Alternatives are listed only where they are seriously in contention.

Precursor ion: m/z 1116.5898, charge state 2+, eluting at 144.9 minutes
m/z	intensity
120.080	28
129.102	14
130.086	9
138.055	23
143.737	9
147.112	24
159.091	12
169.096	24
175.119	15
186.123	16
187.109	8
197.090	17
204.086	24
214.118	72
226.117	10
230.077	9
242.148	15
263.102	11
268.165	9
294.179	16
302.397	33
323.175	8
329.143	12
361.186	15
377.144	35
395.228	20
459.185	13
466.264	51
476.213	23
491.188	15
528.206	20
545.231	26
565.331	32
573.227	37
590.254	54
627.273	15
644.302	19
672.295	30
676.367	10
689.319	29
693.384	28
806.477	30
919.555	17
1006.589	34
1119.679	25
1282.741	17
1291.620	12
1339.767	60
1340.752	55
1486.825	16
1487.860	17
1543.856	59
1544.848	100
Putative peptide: VNFDNVGFGYLSLLQVATFK (99%)
Elemental formula: C106H158N24O29 | Cleavages seen: 18 of 19 | Stretches of unproven order: V1-N2
Fragment matches: {"120.080": "immonium F", "129.102": "y1-18", "130.086": "y1-17", "147.112": "y1", "186.123": "a2", "197.090": "b2-17", "214.118": "b2", "230.077": "int DN", "242.148": "int LQ", "263.102": "int FD", "294.179": "y2", "329.143": "int DNV", "361.186": "b3", "377.144": "int NFD", "395.228": "y3", "459.185": "b4-17", "466.264": "y4", "476.213": "b4", "491.188": "int NFDN", "565.331": "y5", "573.227": "b5-17", "590.254": "b5", "672.295": "b6-17", "676.367": "y6-17", "689.319": "b6", "693.384": "y6", "806.477": "y7", "919.555": "y8", "1006.589": "y9", "1119.679": "y10", "1282.741": "y11", "1339.767": "y12", "1340.752": "y12 M+1", "1486.825": "y13", "1543.856": "y14", "1544.848": "y14 M+1"}

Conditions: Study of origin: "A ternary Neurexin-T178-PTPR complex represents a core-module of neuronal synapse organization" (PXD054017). Species in the dataset: Mus musculus and Rattus norvegicus. Digestion of the proteins employed trypsin. Fragmentation technique: HCD.